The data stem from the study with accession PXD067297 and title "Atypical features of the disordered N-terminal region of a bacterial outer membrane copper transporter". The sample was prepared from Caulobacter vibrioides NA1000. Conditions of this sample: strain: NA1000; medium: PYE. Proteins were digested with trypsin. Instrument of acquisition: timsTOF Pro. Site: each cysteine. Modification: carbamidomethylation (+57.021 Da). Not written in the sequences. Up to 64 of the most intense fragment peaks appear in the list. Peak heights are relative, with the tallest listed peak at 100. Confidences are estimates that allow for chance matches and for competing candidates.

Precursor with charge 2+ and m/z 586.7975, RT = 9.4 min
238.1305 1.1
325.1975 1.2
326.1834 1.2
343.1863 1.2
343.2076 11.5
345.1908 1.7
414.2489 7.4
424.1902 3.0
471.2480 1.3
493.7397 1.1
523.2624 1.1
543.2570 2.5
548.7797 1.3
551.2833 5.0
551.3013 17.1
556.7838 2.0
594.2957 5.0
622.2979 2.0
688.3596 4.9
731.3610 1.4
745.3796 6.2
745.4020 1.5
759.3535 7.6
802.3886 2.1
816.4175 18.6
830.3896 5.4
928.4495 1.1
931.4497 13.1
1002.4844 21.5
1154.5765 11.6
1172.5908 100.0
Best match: AVADAGHHAPAR, firm, 99%
Formula: C49H77N19O15
Calculated mass: 1171.5847 Da
Matched intensity: 88%
Bonds covered: 9 of 11
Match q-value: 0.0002
Species: Caulobacter vibrioides
Cleavage: one end was not made by the enzyme
Order not fixed by the main ion series: P10-R12
Ions assigned: 325.1975 -> y3-H2O | 326.1834 -> y3-NH3 | 343.2076 -> y3 | 414.2489 -> y4 | 551.2833 -> y11(2+) | 551.3013 -> y5 | 594.2957 -> a7 | 622.2979 -> b7 | 688.3596 -> y6 | 731.3610 -> a8 | 745.3796 -> y7 | 759.3535 -> b8 | 802.3886 -> a9 | 816.4175 -> y8 | 830.3896 -> b9 | 931.4497 -> y9 | 1002.4844 -> y10 | 1172.5908 -> parent